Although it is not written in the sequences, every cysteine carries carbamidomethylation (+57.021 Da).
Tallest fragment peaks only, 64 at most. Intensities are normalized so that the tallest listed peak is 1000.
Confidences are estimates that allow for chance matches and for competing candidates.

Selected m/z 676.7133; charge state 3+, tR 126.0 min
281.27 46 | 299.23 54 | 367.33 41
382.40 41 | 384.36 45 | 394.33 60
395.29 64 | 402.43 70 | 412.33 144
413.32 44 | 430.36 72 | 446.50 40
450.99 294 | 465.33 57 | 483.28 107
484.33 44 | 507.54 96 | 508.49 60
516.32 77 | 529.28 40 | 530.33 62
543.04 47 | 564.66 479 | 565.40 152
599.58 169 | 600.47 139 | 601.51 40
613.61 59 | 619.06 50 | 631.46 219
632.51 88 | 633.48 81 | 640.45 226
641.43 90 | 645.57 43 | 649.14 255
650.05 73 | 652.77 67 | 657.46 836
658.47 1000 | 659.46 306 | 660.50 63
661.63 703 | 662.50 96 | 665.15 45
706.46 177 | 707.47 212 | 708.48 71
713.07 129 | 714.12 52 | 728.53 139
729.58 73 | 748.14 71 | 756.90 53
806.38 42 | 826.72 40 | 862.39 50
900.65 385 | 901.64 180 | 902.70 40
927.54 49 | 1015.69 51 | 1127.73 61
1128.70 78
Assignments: 529.28 y4, 900.65 y7 +QRS, 450.99 y7^2+, 507.54 y8^2+ +L, 1127.73 y10 +GG, 1128.70 b11, 927.54 b17^2+, 564.66 y10^2+ or b11^2+, 901.64 y7 isotope
Likeliest peptide: APEYTEPLGGLQRSLKIR [45%]

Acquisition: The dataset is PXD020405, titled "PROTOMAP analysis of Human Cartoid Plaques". Species of origin: Homo sapiens. Recorded for this sample: material: carotid atherosclerotic plaque tissue; clinical group: carotid atherosclerosis; method: SDS-PAGE in-gel tryptic digest, label-free LC-MS/MS; fraction: gel band 4. Digestion was done with trypsin. Method used for fragmentation: CID. Fragment tolerance: 0.5 m/z.